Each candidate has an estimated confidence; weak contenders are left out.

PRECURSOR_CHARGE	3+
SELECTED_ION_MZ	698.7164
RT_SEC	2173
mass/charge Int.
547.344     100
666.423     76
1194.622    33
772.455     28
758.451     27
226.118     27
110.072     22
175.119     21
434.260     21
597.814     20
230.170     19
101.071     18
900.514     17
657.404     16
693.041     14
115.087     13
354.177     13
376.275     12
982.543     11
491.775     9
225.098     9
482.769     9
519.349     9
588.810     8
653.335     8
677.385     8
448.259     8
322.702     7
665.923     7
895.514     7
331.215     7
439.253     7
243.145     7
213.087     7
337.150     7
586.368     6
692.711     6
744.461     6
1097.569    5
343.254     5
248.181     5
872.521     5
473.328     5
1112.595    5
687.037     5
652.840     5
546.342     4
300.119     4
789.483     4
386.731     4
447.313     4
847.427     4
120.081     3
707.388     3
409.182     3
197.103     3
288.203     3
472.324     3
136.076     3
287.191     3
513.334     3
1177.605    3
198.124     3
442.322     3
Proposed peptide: [TMT6plex]-GFLPQQPDSHTANALLR
Chance of being right: 0.99
Monoisotopic mass: 2093.1221 Da; Share of listed intensity explained: 74%; Cleavages seen: 15 of 16; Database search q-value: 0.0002; Residues the ladder does not order: P4-Q5
Explained peaks: b3 547.344 | y11 1194.622 | b5 772.455 | y7 758.451 | int(PQ) 226.118 | H immonium 110.072 | y1 175.119 | b2 434.260 | y11 2+ 597.814 | intact tag 230.170 | Q immonium 101.071 | b6 900.514 | y6 657.404 | precursor-NH3 3+ 693.041 | int(PQQ) 354.177 | y9 982.543 | y9 2+ 491.775 | int(SH) 225.098 | y9-H2O 2+ 482.769 | a3 519.349 | y11-H2O 2+ 588.810 | y12-NH3 2+ 653.335 | y8 2+ 448.259 | y8 895.514 | y8-H2O 2+ 439.253 | int(PD) 213.087 | y5 586.368 | precursor-H2O 3+ 692.711 | a5 744.461 | y10 1097.569 | a6 872.521 | b8 1112.595 | y12-H2O 2+ 652.840 | int(PDS) 300.119 | b14 2+ 847.427 | F immonium 120.081 | int(SH-CO) 197.103 | y2 288.203 | y4 472.324 | b1 287.191 | y11-NH3 1177.605 | int(PQ-CO) 198.124

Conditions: The sample was sourced from Oceanidesulfovibrio marinus. Conditions of this sample: run type: fraction series; strain: CS1; material: cells. Protein cleavage by trypsin. Setup: Q Exactive Plus, HCD.